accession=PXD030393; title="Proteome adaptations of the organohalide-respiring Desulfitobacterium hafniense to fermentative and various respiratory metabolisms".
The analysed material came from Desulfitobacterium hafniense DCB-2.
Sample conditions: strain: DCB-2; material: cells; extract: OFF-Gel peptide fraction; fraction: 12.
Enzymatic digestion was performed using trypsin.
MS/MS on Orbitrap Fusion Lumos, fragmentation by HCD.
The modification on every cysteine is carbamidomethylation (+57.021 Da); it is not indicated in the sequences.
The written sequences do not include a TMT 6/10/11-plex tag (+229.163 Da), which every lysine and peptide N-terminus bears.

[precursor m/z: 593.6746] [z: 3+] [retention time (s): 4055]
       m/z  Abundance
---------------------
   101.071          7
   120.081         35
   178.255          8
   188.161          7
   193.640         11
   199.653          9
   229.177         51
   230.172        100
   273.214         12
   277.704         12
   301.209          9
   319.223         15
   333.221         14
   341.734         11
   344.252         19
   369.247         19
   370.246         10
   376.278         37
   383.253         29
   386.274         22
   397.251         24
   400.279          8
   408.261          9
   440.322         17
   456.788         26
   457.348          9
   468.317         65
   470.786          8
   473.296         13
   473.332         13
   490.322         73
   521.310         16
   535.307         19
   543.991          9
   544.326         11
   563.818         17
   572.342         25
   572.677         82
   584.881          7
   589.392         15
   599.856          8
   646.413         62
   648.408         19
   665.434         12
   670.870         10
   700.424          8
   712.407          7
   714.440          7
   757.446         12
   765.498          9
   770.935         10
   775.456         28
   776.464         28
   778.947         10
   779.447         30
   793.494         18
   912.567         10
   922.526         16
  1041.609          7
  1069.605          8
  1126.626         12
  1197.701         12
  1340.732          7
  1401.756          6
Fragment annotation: 376.278: y(1); 490.322: y(2); 589.392: y(3); 646.413: y(4); 775.456: y(5); 922.526: y(6); 386.274: b(1); 193.640: b(1)^2; 473.296: y(2)-17; 757.446: y(5)-18; 468.317: b(2)-17; 665.434: b(4)-64; 712.407: b(4)-17; 793.494: b(5)-64; 1069.605: b(7)-64; 1126.626: b(8)-64; 457.348: a(2); 572.342: p-64^3; 101.071: Q immonium; 120.081: F immonium; 230.172: cleaved tag; 776.464: y(5) M+1
Proposed sequence: RVPM[Oxidation]QFEGVNK
Conf.: very strong
Could also be: n/a
Modifications: oxidation on M4
Calculated monoisotopic mass: 1777.9915 Da
Error: +5.9 ppm
Backbone bonds with an ion: 7 of 10
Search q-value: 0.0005
Precursor neutral mass: 1778.002 Da
Residues whose order the peaks leave open: V2-Q5